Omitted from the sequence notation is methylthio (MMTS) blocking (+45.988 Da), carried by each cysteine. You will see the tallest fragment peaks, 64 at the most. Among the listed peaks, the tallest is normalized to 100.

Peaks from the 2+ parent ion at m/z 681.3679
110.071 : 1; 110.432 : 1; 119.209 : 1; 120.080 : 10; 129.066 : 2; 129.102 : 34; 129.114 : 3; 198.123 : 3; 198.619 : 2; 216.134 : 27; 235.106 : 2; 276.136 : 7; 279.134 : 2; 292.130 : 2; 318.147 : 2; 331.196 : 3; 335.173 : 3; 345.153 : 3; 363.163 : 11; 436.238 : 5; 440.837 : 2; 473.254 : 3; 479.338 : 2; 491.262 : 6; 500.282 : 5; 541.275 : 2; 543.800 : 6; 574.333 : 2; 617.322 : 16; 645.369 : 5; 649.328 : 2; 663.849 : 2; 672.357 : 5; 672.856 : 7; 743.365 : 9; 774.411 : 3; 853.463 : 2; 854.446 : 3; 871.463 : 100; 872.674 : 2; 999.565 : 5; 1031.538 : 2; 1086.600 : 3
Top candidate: AGFSKPEASRPSK - 0.99
Formula: C59H96N18O19
Calculated mass: 1360.7099 Da
Intensity explained: 90%
Cleavages seen: 8 of 12
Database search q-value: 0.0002
Protein match: NADH:ubiquinone oxidoreductase subunit V3 (Ndufv3, G3V644)
Stretches of unproven order: A1-G2, S9-R10, P11-K13
Explained peaks: y8 871.463, y1-H2O 129.102, y2-H2O 216.134, y11++ 617.322, b4 363.163, imm(F) 120.080, parent-NH3++ 672.856, b3 276.136, y10++ 543.800, b5 491.262, y9++ 500.282, parent-H2O++ 672.357, y8++ 436.238, y6 645.369, y9 999.565, b4-H2O 345.153, y10 1086.600, y8-NH3 854.446, imm(R) 129.114, b5-H2O 473.254, y3 331.196, y7 774.411, a4 335.173, b10 1031.538, internal-PEASR 541.275, y5 574.333, internal-FS 235.106, y8-H2O 853.463, internal-GFS 292.130, b2 129.066

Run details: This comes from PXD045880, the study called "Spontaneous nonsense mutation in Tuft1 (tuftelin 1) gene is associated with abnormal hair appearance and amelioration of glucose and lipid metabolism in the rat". The sample was sourced from Rattus norvegicus. Conditions of this sample: strain: BXH6 recombinant inbred; material: liver; genotype: Tuft1 nonsense mutant. Digestion protease: trypsin. The peptide ions were fragmented by HCD; the mass spectrometer was Orbitrap Exploris 480.